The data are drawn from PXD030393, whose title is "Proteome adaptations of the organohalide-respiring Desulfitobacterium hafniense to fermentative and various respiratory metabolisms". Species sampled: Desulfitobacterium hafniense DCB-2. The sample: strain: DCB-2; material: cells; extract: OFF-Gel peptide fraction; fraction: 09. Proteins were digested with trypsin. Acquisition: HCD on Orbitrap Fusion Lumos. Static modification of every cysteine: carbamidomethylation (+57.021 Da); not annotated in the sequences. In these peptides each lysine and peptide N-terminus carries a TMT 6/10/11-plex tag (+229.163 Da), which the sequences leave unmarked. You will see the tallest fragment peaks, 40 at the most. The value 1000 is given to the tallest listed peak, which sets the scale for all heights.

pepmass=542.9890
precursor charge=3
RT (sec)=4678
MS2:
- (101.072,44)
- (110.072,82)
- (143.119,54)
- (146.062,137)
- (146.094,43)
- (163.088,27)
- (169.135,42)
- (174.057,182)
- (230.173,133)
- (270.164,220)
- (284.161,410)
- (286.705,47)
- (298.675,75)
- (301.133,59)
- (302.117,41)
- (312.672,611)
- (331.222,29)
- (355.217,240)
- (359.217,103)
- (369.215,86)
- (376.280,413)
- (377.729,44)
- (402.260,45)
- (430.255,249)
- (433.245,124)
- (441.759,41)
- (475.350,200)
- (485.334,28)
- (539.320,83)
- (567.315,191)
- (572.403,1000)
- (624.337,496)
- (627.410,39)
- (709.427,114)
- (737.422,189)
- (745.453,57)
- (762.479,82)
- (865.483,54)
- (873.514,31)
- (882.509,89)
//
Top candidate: EAHGIQW[Trp->Kynurenin]PVK
Confidence: highly likely
Modified residues: oxidation to kynurenine on W7; Chemical formula: C69[13C]8H121N17[15N]2O19; Monoisotopic mass: 1625.9295 Da; Error: +9.6 ppm; Bond coverage: 9 of 9; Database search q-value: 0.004; Protein match: Nitrate reductase (napA, B8G227); Position in protein: 581-590; Organism: Desulfitobacterium hafniense; Observed mass: 1625.945 Da; Residues the ladder does not order: none
Fragment assignments:
y3 572.403
b4++ 312.672
b4 624.337
y1 376.280
b3++ 284.161
b2 430.255
y2 475.350
b3 567.315
b5 737.422
tag ion 230.173
b6++ 433.245
a5 709.427
b1 359.217
b5++ 369.215
a3 539.320
imm(H) 110.072
y4 762.479
y4-NH3 745.453
b6 865.483
y3++ 286.705
a2 402.260
imm(Q) 101.072
y5-NH3 873.514
a1 331.222